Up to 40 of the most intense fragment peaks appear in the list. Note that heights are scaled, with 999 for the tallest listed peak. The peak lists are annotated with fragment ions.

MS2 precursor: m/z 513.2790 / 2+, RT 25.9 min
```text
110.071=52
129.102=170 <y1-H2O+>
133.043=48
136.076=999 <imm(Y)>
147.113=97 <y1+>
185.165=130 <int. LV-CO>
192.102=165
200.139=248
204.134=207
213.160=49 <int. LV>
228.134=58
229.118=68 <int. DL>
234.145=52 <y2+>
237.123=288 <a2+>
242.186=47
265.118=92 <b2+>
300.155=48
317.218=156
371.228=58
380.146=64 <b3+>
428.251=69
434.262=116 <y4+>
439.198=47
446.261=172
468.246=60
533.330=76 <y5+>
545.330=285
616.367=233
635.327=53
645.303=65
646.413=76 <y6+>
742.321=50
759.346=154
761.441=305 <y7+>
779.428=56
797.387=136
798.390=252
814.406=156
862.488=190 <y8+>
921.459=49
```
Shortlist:
1. YTDLVTVSK (very strong, 99%)
Elemental formula: C46H76N10O16
Share of listed intensity explained: 49%
Cleavages seen: 7 of 8
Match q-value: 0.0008
Protein's organism: Homo sapiens
Precursor neutral mass: 1024.543 Da
Residues whose order the peaks leave open: T6-V7

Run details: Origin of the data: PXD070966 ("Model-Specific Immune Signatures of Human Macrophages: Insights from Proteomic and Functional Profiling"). Sample species: Homo sapiens. Protease used: trypsin. Acquired on Orbitrap Exploris 480 with HCD.